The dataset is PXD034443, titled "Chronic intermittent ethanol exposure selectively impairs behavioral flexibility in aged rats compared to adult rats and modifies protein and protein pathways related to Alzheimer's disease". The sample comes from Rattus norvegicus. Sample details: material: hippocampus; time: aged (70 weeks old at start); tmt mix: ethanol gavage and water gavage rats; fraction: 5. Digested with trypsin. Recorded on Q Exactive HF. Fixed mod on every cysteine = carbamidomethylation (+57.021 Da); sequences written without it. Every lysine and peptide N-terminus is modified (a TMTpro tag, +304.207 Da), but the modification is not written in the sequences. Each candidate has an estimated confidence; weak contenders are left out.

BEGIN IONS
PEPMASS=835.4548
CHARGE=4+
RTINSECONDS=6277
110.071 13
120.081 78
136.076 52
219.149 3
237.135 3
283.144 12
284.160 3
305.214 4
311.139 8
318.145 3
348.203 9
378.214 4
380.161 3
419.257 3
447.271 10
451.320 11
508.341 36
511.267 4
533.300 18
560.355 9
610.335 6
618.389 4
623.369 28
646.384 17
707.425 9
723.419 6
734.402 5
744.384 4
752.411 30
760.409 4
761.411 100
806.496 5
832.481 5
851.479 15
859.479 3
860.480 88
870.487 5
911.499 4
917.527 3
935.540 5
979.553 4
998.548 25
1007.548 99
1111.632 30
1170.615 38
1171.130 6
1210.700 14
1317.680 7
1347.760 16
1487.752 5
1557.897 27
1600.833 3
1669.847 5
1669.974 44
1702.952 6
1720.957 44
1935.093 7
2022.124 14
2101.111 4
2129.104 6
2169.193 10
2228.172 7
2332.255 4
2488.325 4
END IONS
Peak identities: [(110.07, "H immonium"), (120.08, "F immonium"), (136.08, "Y immonium"), (237.14, "internal HV"), (283.14, "internal FY-CO"), (305.21, "intact tag"), (311.14, "internal FY"), (348.20, "internal PLH"), (419.26, "b1"), (447.27, "internal PLHV"), (451.32, "y1"), (508.34, "y2"), (511.27, "internal YPLH"), (533.30, "b2"), (560.36, "internal PLHVL"), (618.39, "a3"), (623.37, "y3"), (646.38, "b3"), (707.43, "internal PLHVLF"), (734.40, "y4-H2O"), (744.38, "b4-NH3"), (752.41, "y4"), (761.41, "b4"), (832.48, "a5"), (851.48, "y5"), (860.48, "b5"), (917.53, "y13²⁺"), (979.55, "a6"), (998.55, "y6"), (1007.55, "b6"), (1111.63, "y7"), (1170.62, "b7"), (1171.13, "b17²⁺"), (1210.70, "y8"), (1317.68, "b8"), (1347.76, "y9"), (1487.75, "b10-H2O"), (1557.90, "y11"), (1600.83, "b11-H2O"), (1702.95, "y12-H2O"), (1720.96, "y12"), (1935.09, "y14"), (2022.12, "y15"), (2101.11, "a15"), (2129.10, "b15"), (2169.19, "y16"), (2228.17, "b16"), (2332.26, "y17"), (2488.33, "b18")]
Possible peptides: {"NNIDVFYFSTLYPLHVLFVEDGK": "99%"}
Modified residues: only the fixed ones; Intensity explained: 90%; Protein's organism: Rattus norvegicus; Neutral mass: 3337.790 Da